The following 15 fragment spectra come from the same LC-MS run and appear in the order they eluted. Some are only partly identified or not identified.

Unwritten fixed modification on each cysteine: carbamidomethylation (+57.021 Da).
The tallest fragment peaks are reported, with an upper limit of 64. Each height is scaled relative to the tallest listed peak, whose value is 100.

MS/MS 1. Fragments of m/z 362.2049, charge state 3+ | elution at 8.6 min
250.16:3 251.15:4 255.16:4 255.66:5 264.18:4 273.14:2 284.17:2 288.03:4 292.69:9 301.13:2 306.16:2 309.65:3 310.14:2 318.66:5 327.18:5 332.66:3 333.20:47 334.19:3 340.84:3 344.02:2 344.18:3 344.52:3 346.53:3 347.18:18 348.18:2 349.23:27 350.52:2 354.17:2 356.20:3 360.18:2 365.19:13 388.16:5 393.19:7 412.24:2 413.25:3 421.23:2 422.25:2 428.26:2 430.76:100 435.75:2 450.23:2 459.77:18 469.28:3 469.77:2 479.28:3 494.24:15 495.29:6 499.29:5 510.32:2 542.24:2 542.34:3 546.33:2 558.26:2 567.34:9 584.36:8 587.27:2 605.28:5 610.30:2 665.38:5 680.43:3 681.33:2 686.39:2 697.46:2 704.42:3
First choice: SHYIGPVRR
Est. probability: 0.99
Modified residues: none | Precursor error: -0.8 ppm | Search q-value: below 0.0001 | Precursor neutral mass: 1083.593 Da
Labelled peaks: 255.66 -> y4-NH3++ | 264.18 -> y4++ | 273.14 -> int(HY-CO) | 284.17 -> y5-NH3++ | 292.69 -> y5++ | 301.13 -> int(HY) | 333.20 -> y8+++ | 349.23 -> y6++ | 356.20 -> precursor-H2O+++ | 388.16 -> b3 | 422.25 -> y7-NH3++ | 430.76 -> y7++ | 499.29 -> y8++ | 510.32 -> y4-NH3 | 567.34 -> y5-NH3 | 584.36 -> y5 | 697.46 -> y6

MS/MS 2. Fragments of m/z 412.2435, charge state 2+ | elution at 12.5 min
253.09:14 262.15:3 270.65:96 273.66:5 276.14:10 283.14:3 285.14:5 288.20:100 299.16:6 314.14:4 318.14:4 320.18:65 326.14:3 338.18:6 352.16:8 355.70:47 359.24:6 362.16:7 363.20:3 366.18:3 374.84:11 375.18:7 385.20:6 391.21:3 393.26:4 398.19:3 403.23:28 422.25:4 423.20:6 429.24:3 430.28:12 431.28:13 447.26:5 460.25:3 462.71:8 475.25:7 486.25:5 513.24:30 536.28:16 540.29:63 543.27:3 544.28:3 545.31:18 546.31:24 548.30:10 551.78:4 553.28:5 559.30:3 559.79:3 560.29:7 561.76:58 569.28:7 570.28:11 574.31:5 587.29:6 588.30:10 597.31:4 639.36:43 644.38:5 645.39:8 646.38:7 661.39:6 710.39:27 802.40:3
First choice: LAVHDIR
Est. probability: 0.70
Alternatives: LAVHDLR (confidence 0.30)
Precursor neutral mass: 822.472 Da
Labelled peaks (first sequence): 253.09 -> int(HD) | 270.65 -> y4++ | 288.20 -> y2 | 320.18 -> y5++ | 352.16 -> int(VHD) | 355.70 -> y6++ | 366.18 -> int(HDI) | 403.23 -> y3 | 536.28 -> b5 | 540.29 -> y4 | 639.36 -> y5 | 710.39 -> y6
Probably mixed in: HSHLVLTSAAAK [z=3] - 362.16 -> b3 | 447.26 -> y5 | 475.25 -> b4 | 548.30 -> y6 | 574.31 -> b5 | 661.39 -> y7

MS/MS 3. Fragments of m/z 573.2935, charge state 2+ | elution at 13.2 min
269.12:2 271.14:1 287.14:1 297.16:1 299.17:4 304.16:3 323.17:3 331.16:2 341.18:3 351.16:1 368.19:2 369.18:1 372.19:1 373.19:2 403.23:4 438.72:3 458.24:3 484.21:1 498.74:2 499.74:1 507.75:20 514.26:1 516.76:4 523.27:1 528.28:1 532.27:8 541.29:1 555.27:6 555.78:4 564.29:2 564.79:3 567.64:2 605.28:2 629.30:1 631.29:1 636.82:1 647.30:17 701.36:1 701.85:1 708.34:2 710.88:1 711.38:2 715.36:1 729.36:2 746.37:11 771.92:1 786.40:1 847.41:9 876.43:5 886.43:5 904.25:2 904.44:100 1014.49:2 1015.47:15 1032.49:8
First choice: IQGTVDEVER
Est. probability: 0.99
Modified residues: none | Precursor error: +0.0 ppm | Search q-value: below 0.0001 | Precursor neutral mass: 1144.572 Da
Labelled peaks: 287.14 -> y2-NH3 | 299.17 -> b3 | 304.16 -> y2 | 403.23 -> y3 | 507.75 -> y9-H2O++ | 514.26 -> y4-H2O | 516.76 -> y9++ | 532.27 -> y4 | 564.29 -> precursor-H2O++ | 564.79 -> precursor-NH3++ | 647.30 -> y5 | 746.37 -> y6 | 847.41 -> y7 | 886.43 -> y8-H2O | 904.44 -> y8 | 1014.49 -> y9-H2O | 1015.47 -> y9-NH3 | 1032.49 -> y9

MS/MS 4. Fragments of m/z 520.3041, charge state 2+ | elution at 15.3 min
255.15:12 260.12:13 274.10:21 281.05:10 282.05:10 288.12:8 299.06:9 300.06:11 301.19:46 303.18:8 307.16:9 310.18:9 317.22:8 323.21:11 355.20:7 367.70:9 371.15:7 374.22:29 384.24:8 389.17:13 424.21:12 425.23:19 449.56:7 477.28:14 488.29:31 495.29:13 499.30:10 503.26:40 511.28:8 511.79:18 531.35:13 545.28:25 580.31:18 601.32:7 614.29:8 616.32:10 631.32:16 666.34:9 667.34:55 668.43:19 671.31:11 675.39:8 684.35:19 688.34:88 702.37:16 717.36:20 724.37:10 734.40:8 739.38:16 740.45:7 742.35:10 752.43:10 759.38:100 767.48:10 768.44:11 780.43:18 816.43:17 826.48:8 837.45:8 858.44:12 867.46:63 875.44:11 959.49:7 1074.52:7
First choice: GRDLVAGVPR
Est. probability: 0.90
Modified residues: none | Precursor error: +0.2 ppm | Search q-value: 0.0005 | Precursor neutral mass: 1038.594 Da
Labelled peaks: 255.15 -> y2-NH3 | 499.30 -> y5 | 511.79 -> precursor-NH3++ | 768.44 -> b8 | 826.48 -> y8
Probably mixed in: LVTTADTVAGQEAQR [z=3] - 303.18 -> y2 | 374.22 -> y3 | 503.26 -> y4 | 601.32 -> b6 | 631.32 -> y5 | 688.34 -> y6 | 702.37 -> b7 | 759.38 -> y7 | 858.44 -> y8 | 959.49 -> y9 | 1074.52 -> y10

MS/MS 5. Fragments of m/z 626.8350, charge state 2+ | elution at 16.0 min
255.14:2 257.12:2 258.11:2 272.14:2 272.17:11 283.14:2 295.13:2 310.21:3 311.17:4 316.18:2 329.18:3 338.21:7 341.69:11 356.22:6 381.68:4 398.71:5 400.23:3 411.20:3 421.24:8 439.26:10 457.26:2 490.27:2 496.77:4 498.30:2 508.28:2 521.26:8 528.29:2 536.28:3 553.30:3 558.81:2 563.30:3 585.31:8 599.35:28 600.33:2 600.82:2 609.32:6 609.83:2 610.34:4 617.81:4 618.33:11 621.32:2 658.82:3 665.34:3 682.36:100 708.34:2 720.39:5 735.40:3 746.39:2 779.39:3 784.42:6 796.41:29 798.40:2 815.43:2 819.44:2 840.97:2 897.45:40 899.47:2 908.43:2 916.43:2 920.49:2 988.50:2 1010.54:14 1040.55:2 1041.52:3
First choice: ELLTNPGQQPR
Est. probability: 0.99
Modified residues: none | Precursor error: -1.4 ppm | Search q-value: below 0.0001 | Precursor neutral mass: 1251.655 Da
Labelled peaks: 255.14 -> y2-NH3 | 257.12 -> int(QQ) | 272.17 -> y2 | 283.14 -> int(PGQ) | 311.17 -> int(LTN-H2O) | 329.18 -> int(LTN) | 338.21 -> b3-H2O | 341.69 -> y6++ | 356.22 -> b3 | 398.71 -> y7++ | 400.23 -> y3 | 411.20 -> int(PGQQ) | 439.26 -> b4-H2O | 457.26 -> b4 | 496.77 -> y9-H2O++ | 528.29 -> y4 | 553.30 -> b5-H2O | 585.31 -> y5 | 665.34 -> y6-NH3 | 682.36 -> y6 | 779.39 -> y7-NH3 | 796.41 -> y7 | 897.45 -> y8 | 1010.54 -> y9

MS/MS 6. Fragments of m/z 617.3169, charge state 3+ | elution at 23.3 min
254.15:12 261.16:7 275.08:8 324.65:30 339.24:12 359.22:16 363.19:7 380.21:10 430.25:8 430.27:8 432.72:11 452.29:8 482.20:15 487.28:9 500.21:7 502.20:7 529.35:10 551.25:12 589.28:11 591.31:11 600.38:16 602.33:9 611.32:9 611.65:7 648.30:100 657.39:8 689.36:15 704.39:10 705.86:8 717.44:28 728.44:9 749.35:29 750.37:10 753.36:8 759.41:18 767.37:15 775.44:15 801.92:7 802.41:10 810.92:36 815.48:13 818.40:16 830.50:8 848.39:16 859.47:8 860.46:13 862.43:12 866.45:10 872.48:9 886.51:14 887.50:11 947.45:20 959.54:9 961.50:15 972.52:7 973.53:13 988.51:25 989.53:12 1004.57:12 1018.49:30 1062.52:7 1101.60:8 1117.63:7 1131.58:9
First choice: TGAPLKSGFELTPGMSEK
Est. probability: 0.90
Modified residues: none | Precursor error: -0.2 ppm | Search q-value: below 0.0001 | Precursor neutral mass: 1848.929 Da
Labelled peaks: 324.65 -> y6++ | 339.24 -> int(PLK) | 363.19 -> y3 | 502.20 -> int(PGMSE) | 551.25 -> y5 | 589.28 -> y11-H2O++ | 611.32 -> precursor-H2O+++ | 611.65 -> precursor-NH3+++ | 648.30 -> y6 | 705.86 -> y13++ | 749.35 -> y7 | 801.92 -> y15-H2O++ | 802.41 -> y15-NH3++ | 810.92 -> y15++ | 859.47 -> b9 | 862.43 -> y8 | 866.45 -> y17-NH3++ | 988.51 -> b10 | 1101.60 -> b11
Probably mixed in: KHPGVVVIAEESTAWPK [z=3] - 602.33 -> y5 | 689.36 -> y6 | 717.44 -> b7 | 818.40 -> y7 | 947.45 -> y8 | 1018.49 -> y9 | 1131.58 -> y10

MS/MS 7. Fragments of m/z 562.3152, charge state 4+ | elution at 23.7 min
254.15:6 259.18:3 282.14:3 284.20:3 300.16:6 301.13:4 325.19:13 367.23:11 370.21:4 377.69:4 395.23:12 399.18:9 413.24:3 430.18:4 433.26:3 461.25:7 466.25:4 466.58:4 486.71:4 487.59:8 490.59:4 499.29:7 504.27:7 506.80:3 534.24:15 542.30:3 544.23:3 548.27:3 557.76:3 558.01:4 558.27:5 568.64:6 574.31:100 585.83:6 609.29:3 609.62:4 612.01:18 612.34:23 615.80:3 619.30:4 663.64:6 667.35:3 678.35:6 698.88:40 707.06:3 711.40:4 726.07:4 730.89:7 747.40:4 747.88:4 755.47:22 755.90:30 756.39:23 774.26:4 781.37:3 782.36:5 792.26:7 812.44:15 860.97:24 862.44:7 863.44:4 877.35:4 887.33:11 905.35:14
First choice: EGILIPLNPEKRPNSYLHR
Est. probability: 0.90
Modified residues: none | Precursor error: -0.6 ppm | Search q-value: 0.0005 | Precursor neutral mass: 2245.232 Da
Labelled peaks: 282.14 -> b3-H2O | 284.20 -> int(GIL) | 300.16 -> b3 | 325.19 -> int(PLN) | 395.23 -> b4-H2O | 413.24 -> b4 | 466.25 -> y11+++ | 466.58 -> y11+++ 13C | 504.27 -> y12+++ | 574.31 -> y14+++ | 585.83 -> y9++ | 612.01 -> y15+++ | 612.34 -> y15+++ 13C | 698.88 -> y11++ | 755.90 -> y12++ | 812.44 -> y13++ | 860.97 -> y14++

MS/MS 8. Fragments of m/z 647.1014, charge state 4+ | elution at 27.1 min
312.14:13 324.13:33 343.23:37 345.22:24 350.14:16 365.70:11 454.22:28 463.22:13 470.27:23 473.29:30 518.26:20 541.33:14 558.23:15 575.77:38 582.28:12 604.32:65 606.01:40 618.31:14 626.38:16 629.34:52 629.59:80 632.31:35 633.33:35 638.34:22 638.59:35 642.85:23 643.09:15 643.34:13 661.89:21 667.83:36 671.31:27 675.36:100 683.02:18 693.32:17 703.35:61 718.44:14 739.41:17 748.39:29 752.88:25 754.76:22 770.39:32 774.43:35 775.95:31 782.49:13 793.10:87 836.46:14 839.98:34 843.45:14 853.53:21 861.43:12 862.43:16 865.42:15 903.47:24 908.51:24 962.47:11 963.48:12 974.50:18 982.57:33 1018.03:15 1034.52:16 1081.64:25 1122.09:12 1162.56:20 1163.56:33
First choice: AHDYALVHQDIAAVVEASRPVPVK
Est. probability: 0.99
Modified residues: none | Precursor error: +0.1 ppm | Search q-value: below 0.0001 | Precursor neutral mass: 2584.376 Da
Labelled peaks: 324.13 -> b3 | 343.23 -> y3 | 350.14 -> int(DYA) | 454.22 -> b8++ | 463.22 -> int(DYAL) | 518.26 -> b9++ | 541.33 -> y10++ | 558.23 -> b5 | 575.77 -> b10++ | 606.01 -> y17+++ | 626.38 -> y12++ | 629.34 -> y23++++ | 629.59 -> y23++++ 13C | 632.31 -> b11++ | 642.85 -> precursor-NH3++++ | 643.09 -> precursor-NH3++++ 13C | 661.89 -> y13++ | 667.83 -> b12++ | 671.31 -> b6 | 683.02 -> b19+++ | 703.35 -> b13++ | 718.44 -> y14++ | 748.39 -> b21+++ | 752.88 -> b14++ | 754.76 -> y21+++ | 770.39 -> b7 | 775.95 -> y15++ | 782.49 -> y7 | 793.10 -> y22+++ | 839.98 -> y16++ | 853.53 -> y8 | 908.51 -> y17++ | 982.57 -> y9 | 1081.64 -> y10 | 1122.09 -> b21++
Probably mixed in: GKANVYPMTAEVAMQLGR [z=3] - 345.22 -> y3 | 470.27 -> b5 | 604.32 -> y5 | 633.33 -> b6 | 675.36 -> y6 | 774.43 -> y7 | 861.43 -> b8 | 903.47 -> y8 | 1162.56 -> b11

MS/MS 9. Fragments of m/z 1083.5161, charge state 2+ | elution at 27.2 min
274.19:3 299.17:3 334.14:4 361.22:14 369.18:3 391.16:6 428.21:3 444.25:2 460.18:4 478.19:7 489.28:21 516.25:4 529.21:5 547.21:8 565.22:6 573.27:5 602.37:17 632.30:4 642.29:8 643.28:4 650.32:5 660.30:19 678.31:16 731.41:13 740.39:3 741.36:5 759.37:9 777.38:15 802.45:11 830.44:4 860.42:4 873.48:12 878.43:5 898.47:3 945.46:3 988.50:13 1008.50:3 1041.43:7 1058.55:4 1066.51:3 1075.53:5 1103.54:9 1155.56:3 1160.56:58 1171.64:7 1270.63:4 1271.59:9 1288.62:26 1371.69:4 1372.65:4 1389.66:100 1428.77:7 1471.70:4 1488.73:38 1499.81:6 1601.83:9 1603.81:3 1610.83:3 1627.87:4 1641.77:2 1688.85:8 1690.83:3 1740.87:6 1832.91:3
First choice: DAFGSSLVTQGDDAAEIQSVR
Est. probability: 0.50
Alternatives: DAFGSSLVTQGDDAAELQSVR (confidence 0.50)
Precursor neutral mass: 2165.018 Da
Labelled peaks (first sequence): 274.19 -> y2 | 334.14 -> b3 | 361.22 -> y3 | 391.16 -> b4 | 460.18 -> b5-H2O | 478.19 -> b5 | 489.28 -> y4 | 547.21 -> b6-H2O | 565.22 -> b6 | 602.37 -> y5 | 650.32 -> a7 | 660.30 -> b7-H2O | 678.31 -> b7 | 731.41 -> y6 | 759.37 -> b8-H2O | 777.38 -> b8 | 802.45 -> y7 | 860.42 -> b9-H2O | 873.48 -> y8 | 878.43 -> b9 | 988.50 -> y9 | 1103.54 -> y10 | 1160.56 -> y11 | 1271.59 -> y12-NH3 | 1288.62 -> y12 | 1389.66 -> y13 | 1471.70 -> y14-NH3 | 1488.73 -> y14 | 1601.83 -> y15 | 1688.85 -> y16 | 1832.91 -> y18

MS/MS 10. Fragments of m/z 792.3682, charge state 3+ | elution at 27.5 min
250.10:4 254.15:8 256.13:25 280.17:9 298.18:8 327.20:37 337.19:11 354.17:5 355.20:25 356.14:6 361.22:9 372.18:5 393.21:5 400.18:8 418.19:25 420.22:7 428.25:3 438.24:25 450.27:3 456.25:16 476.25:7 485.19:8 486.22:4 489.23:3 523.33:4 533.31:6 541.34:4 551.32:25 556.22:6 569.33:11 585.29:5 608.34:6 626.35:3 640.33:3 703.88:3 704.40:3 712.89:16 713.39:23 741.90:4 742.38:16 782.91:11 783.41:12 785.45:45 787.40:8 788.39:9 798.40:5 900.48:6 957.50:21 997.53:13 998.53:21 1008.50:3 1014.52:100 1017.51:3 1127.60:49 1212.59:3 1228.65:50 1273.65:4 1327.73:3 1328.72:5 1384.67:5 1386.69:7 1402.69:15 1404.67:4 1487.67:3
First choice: ELEVQEIRFEEPEEEAPASGS
Est. probability: 0.90
Modified residues: none | Precursor error: +0.6 ppm | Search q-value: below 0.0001 | Precursor neutral mass: 2374.083 Da
Labelled peaks: 250.10 -> y3 | 354.17 -> b3-H2O | 372.18 -> b3 | 400.18 -> y5-H2O | 418.19 -> y5 | 489.23 -> y6 | 997.53 -> b8 | 1273.65 -> b10 | 1384.67 -> b11-H2O | 1402.69 -> b11
Probably mixed in: TGPVTIGGDPLVDSVR [z=2] - 256.13 -> b3 | 355.20 -> b4 | 361.22 -> y3 | 456.25 -> b5 | 476.25 -> y4 | 569.33 -> b6 | 626.35 -> b7 | 785.45 -> y7 | 798.40 -> b9 | 900.48 -> y8 | 957.50 -> y9 | 1014.52 -> y10 | 1127.60 -> y11 | 1228.65 -> y12

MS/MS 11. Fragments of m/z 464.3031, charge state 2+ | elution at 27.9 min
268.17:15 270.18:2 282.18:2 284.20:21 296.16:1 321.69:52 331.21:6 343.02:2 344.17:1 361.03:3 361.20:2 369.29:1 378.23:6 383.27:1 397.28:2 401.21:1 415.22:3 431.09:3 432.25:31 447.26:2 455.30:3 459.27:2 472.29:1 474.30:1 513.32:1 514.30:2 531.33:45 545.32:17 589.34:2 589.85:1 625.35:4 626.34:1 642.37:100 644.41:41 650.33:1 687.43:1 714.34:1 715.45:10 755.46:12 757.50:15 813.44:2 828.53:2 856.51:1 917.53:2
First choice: GLLLVTGVR
Est. probability: 0.99
Modified residues: none | Precursor error: +0.4 ppm | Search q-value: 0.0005 | Precursor neutral mass: 926.592 Da
Labelled peaks: 284.20 -> b3 | 331.21 -> y3 | 369.29 -> a4 | 397.28 -> b4 | 455.30 -> precursor-H2O++ | 514.30 -> y5-NH3 | 531.33 -> y5 | 644.41 -> y6 | 757.50 -> y7
Probably mixed in: ATLPLAWR [z=2] - 361.20 -> y2 | 545.32 -> y4 | 642.37 -> y5 | 755.46 -> y6 | 856.51 -> y7

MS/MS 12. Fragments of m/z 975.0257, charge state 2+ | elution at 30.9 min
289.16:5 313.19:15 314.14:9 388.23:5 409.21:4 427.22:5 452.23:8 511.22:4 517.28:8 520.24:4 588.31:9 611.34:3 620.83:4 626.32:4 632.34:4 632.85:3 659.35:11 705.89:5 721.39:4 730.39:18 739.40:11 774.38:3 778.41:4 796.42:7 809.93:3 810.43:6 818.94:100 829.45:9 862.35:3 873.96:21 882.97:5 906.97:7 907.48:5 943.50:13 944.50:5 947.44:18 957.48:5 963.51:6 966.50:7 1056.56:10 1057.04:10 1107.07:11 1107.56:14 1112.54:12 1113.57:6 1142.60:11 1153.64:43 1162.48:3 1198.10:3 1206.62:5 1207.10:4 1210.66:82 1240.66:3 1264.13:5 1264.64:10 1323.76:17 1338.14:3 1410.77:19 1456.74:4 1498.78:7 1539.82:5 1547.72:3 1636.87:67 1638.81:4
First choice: ALQPESLGPLNVAAAEVNR
Est. probability: 0.99
Modified residues: none | Precursor error: -0.5 ppm | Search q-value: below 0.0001 | Precursor neutral mass: 1948.037 Da
Labelled peaks: 289.16 -> y2 | 313.19 -> b3 | 314.14 -> int(PES) | 388.23 -> y3 | 427.22 -> int(PESL) | 517.28 -> y4 | 588.31 -> y5 | 626.32 -> b6 | 659.35 -> y6 | 705.89 -> y14++ | 721.39 -> b7-H2O | 730.39 -> y7 | 739.40 -> b7 | 778.41 -> b8-H2O | 796.42 -> b8 | 809.93 -> y16-H2O++ | 810.43 -> y16-NH3++ | 818.94 -> y16++ | 829.45 -> y8 | 873.96 -> y17-H2O++ | 882.97 -> y17++ | 943.50 -> y9 | 1153.64 -> y11 | 1210.66 -> y12 | 1323.76 -> y13 | 1410.77 -> y14 | 1539.82 -> y15 | 1636.87 -> y16

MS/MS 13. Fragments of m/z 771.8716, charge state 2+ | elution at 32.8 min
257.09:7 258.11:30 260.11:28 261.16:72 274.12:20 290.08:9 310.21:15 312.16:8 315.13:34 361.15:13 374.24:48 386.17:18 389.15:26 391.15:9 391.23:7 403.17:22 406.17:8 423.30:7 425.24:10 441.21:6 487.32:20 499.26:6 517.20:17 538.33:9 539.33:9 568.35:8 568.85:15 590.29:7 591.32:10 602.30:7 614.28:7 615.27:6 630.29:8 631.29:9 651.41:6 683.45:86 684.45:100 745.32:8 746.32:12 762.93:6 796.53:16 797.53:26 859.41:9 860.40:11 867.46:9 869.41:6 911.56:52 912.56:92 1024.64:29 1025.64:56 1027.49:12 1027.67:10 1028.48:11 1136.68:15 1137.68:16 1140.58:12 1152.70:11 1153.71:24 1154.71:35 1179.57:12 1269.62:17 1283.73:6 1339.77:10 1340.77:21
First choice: LCELCTFVEFPK
Est. probability: 0.90
Modified residues: only the fixed ones | Precursor error: +1.8 ppm | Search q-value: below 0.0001 | Precursor neutral mass: 1541.729 Da
Labelled peaks: 274.12 -> b2 | 391.23 -> y3 | 403.17 -> b3 | 867.46 -> y7 | 1027.49 -> y8 | 1140.58 -> y9 | 1269.62 -> y10
Probably mixed in: MAGEQIDIPVIIGGK [z=2] - 260.11 -> b3 | 261.16 -> y3 | 374.24 -> y4 | 389.15 -> b4 | 487.32 -> y5 | 517.20 -> b5 | 630.29 -> b6 | 683.45 -> y7 | 745.32 -> b7 | 796.53 -> y8 | 911.56 -> y9 | 1024.64 -> y10 | 1152.70 -> y11

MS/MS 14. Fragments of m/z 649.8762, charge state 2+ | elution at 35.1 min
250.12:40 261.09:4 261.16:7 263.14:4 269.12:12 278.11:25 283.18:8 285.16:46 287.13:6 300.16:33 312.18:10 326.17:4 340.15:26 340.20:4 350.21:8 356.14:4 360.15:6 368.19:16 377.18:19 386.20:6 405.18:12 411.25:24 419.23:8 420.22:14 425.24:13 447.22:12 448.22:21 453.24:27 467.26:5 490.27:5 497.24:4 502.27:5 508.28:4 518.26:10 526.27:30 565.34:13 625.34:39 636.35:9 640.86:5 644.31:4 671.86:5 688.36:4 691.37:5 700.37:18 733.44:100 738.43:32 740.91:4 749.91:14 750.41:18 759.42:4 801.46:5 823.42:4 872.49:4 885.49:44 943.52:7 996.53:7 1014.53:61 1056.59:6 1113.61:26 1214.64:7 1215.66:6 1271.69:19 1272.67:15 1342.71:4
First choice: [-17.0265]-QVELLPAPPPVR
Est. probability: 0.90
Modified residues: cyclisation to pyroglutamate on the N-terminus | Precursor error: -1.2 ppm | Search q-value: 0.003 | Precursor neutral mass: 1297.738 Da
Labelled peaks: 340.15 -> b3 | 425.24 -> a4 | 453.24 -> b4 | 565.34 -> y5 | 640.86 -> precursor-H2O++ | 733.44 -> y7

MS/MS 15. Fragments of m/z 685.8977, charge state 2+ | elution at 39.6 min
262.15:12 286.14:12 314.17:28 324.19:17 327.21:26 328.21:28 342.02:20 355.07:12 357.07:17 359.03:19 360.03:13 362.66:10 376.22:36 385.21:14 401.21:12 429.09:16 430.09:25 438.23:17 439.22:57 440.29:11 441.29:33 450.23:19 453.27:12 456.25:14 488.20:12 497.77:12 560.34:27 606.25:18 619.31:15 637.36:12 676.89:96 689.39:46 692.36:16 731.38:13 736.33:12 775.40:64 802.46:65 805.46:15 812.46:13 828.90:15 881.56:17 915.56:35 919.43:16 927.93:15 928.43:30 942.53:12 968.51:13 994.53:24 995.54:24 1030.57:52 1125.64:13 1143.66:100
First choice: QVLDLLEALTQK
Est. probability: 0.99
Modified residues: none | Precursor error: -0.6 ppm | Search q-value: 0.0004 | Precursor neutral mass: 1369.781 Da
Labelled peaks: 314.17 -> int(LEA) | 324.19 -> b3-NH3 | 376.22 -> y3 | 438.23 -> b4-H2O | 439.22 -> b4-NH3 | 456.25 -> b4 | 560.34 -> y5 | 676.89 -> precursor-H2O++ | 689.39 -> y6 | 802.46 -> y7 | 915.56 -> y8 | 1030.57 -> y9 | 1125.64 -> y10-H2O | 1143.66 -> y10

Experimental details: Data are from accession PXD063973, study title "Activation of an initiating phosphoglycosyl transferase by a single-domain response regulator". Sample species: Myxococcus xanthus DK 1622. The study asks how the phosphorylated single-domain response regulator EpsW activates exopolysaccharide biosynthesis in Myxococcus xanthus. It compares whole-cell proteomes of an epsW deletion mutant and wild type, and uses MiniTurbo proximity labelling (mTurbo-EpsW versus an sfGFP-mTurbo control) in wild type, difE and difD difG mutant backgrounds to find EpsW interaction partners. Conditions of this sample: strain: DK1622 background; material: cells. Digestion enzyme: trypsin. Instrument: Orbitrap Exploris 480 (fragmentation by HCD).